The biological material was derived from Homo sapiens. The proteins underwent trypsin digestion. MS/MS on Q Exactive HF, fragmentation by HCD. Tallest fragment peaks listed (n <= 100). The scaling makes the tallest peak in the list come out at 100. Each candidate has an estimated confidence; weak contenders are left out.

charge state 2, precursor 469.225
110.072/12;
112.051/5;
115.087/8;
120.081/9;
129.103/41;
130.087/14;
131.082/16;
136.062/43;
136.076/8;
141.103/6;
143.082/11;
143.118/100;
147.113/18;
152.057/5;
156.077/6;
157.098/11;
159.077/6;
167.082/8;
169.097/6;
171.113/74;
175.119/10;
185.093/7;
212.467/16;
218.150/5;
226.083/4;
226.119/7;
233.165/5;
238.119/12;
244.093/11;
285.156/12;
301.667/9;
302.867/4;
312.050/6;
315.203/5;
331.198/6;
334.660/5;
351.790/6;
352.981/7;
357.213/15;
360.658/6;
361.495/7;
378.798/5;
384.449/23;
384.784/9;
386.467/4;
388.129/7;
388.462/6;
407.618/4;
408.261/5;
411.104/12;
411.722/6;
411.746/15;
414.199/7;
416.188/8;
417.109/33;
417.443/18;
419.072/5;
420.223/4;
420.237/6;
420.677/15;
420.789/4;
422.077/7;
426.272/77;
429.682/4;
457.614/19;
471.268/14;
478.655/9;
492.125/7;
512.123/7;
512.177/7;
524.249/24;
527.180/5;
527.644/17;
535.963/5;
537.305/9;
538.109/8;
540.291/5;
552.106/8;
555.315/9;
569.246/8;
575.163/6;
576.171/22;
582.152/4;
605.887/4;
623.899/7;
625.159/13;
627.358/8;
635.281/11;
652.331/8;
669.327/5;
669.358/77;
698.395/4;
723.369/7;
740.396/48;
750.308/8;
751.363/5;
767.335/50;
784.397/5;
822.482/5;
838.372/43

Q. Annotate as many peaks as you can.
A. y1 at 147.113, y4 at 524.249, y6 at 767.335, y7 at 838.372, b2 at 171.113, b3 at 285.156, b4 at 414.199, y1-H2O at 129.103, y1-NH3 at 130.087, y4-H3PO4 at 426.272, y5-H3PO4 at 555.315, y5-H2O at 635.281, y6-H3PO4 at 669.358, y6-NH3 at 750.308, y7-H3PO4 at 740.396, a2 at 143.118, prec-H3PO4++ at 420.237, internal-NE-H2O at 226.083, internal-NE at 244.093

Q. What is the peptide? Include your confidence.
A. VANEPS[Phospho]LK 99%